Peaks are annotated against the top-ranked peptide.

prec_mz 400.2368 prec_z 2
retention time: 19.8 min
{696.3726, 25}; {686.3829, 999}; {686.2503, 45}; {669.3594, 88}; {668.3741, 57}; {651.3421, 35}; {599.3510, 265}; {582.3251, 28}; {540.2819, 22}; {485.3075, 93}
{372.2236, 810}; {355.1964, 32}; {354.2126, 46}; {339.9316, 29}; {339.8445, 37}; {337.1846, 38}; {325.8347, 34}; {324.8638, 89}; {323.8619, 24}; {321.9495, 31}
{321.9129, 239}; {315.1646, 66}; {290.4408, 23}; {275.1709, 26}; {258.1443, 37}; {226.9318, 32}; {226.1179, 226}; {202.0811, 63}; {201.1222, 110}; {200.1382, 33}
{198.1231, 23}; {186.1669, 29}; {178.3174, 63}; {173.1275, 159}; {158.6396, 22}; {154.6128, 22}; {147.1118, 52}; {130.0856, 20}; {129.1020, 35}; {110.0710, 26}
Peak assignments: y1 at 147.1118 | y2 at 275.1709 | y3 at 372.2236 | y4 at 485.3075 | y5 at 599.3510 | y6 at 686.3829 | b2 at 201.1222 | b3 at 315.1646 | y1-18 at 129.1020 | y1-17 at 130.0856 | y2-17 at 258.1443 | y3-18 at 354.2126 | y3-17 at 355.1964 | y5-17 at 582.3251 | y6-18 at 668.3741 | y6-17 at 669.3594 | a2 at 173.1275 | int PQ-28 at 198.1231 | int SN at 202.0811 | int PQ at 226.1179
Ranking:
  ISNLPQK (high, 99%)
PTMs: none; Calculated monoisotopic mass: 798.4600 Da; Precursor mass error: -1.1 ppm; Bonds covered: 6 of 6; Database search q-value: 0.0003; Order taken from the database: none

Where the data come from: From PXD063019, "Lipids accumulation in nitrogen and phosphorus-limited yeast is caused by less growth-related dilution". The study's record names Yarrowia lipolytica and Rhodotorula toruloides. Experimental condition: strain: IFO0880; material: cells; method: label-free data-dependent acquisition, Orbitrap Fusion Lumos. The peptides come from proteins digested with trypsin. Acquired with HCD fragmentation.